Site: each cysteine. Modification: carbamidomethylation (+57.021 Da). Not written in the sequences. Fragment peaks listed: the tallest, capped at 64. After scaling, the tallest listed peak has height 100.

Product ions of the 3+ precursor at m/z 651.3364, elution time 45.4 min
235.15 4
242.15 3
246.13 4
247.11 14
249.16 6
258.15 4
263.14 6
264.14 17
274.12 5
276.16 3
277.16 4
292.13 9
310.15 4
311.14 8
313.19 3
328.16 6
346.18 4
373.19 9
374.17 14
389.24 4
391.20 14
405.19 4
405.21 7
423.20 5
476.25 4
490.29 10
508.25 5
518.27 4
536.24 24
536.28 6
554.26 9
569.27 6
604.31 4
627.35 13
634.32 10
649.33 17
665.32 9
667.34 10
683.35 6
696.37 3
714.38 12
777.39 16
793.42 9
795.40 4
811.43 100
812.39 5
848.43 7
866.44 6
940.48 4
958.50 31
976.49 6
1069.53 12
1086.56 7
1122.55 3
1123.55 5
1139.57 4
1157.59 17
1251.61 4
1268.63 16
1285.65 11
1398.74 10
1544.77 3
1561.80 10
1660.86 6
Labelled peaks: {"y2 +EK": 276.16, "y3 +L": 389.24, "y4 +T": 490.29, "y5 +H": 627.35, "b2 +QY": 292.13, "b3 +V": 391.20, "b4 +Y": 554.26, "b5 +L": 667.34, "b6 +Q": 795.40, "b7 +A": 866.44, "y2-H2O": 258.15, "b2-H2O": 274.12, "b3-H2O": 373.19, "b3-NH3": 374.17, "b5-H2O": 649.33, "b6-H2O": 777.39, "b7-H2O": 848.43, "a2": 264.14, "int(LQA)": 313.19, "int(FPT-H2O)": 328.16, "int(FPT)": 346.18, "int(YLQ)": 405.21, "int(YLQA)": 476.25}
Possible sequences:
* QYVYLQAIFPTHTLEK with an M+1 precursor (about even, 50%)
Precursor neutral mass: 1950.987 Da (M+1 peak)

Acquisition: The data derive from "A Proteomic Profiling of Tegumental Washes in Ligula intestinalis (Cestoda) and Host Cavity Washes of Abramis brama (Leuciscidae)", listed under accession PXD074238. The study characterises the host–parasite interface between Ligula intestinalis plerocercoids and their fish host, the common bream. Proteomes of tegumental washes from the parasite surface and of body cavity washes from infected and uninfected bream were compared, with each sample run in duplicate. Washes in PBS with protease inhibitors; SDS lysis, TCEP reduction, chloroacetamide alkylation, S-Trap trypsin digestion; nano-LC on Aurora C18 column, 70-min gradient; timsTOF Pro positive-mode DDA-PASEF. Cleavage enzyme: trypsin. Spectrometer: timsTOF Pro.